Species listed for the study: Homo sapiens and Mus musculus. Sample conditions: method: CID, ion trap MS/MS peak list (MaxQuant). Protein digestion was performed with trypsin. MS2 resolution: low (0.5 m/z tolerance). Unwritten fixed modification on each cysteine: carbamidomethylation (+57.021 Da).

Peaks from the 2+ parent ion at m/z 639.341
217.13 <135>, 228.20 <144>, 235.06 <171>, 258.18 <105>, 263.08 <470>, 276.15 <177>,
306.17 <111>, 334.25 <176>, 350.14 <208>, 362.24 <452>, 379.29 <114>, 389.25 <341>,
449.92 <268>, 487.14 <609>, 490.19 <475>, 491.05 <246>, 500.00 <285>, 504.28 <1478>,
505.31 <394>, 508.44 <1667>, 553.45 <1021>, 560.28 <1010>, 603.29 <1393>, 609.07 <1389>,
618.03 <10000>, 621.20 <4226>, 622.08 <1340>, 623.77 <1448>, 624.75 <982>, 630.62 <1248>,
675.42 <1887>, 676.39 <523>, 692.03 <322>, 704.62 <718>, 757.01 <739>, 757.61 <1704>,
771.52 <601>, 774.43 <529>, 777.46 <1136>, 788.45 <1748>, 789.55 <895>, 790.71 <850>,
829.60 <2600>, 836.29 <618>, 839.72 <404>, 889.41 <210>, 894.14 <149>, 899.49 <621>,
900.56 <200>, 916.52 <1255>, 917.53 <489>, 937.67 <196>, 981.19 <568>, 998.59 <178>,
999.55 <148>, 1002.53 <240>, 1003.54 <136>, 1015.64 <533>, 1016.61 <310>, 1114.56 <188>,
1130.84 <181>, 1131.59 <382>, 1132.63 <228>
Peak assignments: y2 +EK = 276.15, y3 +L = 389.25, y4 +D = 504.28, y5 +K[+43.0058] = 675.42, y6 +L = 788.45, y7 +Q = 916.52, y8 +V = 1015.64, y8++ = 508.44, b2 +FD = 263.08, b3 +V = 362.24, b4 +Q = 490.19, b5 +L = 603.29, b6 +K[+43.0058] = 774.43, b7 +D = 889.41, b8 +L = 1002.53, b9 +E = 1131.59, y6-NH3 = 771.52, y7-NH3 = 899.49, b9-NH3 = 1114.56, parent-H2O++ = 630.62, y4 isotope = 505.31, y5 isotope = 676.39, y6 isotope = 789.55, y7-NH3 isotope = 900.56, y7 isotope = 917.53, b8 isotope = 1003.54, y8 isotope = 1016.61, b9 isotope = 1132.63
Matches:
1) FDVQLK[+43.0058]DLEK: 0.90
PTMs: carbamylation on K6
Monoisotopic mass: 1276.6663 Da
Cleavages seen: 8 of 9
Organism: Homo sapiens
Measured neutral mass: 1276.667 Da
Order taken from the database: F1-D2